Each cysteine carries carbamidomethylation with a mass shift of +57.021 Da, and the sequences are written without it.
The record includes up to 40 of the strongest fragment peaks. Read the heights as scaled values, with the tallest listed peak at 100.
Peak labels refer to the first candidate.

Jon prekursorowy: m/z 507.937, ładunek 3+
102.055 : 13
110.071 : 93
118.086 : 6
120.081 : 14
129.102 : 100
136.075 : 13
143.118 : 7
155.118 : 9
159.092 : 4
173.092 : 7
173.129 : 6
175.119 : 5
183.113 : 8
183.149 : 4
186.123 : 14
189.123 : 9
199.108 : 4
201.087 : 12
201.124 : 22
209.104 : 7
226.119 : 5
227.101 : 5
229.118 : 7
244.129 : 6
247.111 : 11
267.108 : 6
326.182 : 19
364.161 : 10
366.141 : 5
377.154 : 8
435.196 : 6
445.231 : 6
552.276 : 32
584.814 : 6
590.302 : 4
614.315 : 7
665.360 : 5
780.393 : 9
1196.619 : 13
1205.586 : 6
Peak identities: 118.086 (y1) | 189.123 (y2) | 326.182 (y3) | 552.276 (y5) | 665.360 (y6) | 780.393 (y7) | 614.315 (b6) | 1196.619 (b11) | 183.113 (b2-NH3) | 590.302 (b11-NH3²⁺) | 364.161 (PEH internal) | 435.196 (PEHA internal) | 102.055 (immonium E) | 110.071 (immonium H)
Sequence: KAEVEGKDLPEHAV
ID confidence: near certain
Lower-ranked matches: none found
Elemental formula: C66H108N18O23
Calculated mass: 1520.7835 Da
Bond coverage: 7 of 13
Source protein: Heterogeneous nuclear ribonucleoprotein U (Hnrnpu, Q8VEK3)
Order not shown by the fragments: K1-G6, P10-E11

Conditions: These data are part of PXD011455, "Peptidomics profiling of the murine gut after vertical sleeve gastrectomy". This sample is of Mus musculus origin. The study asks whether raised plasma GLP-1 and PYY after bariatric surgery come from changes in gut hormone production. Peptides were profiled in stomach, intestinal regions and pancreas of mice after vertical sleeve gastrectomy or sham surgery. Note that the peptides were measured with no protease digestion. Acquisition was done on Q Exactive.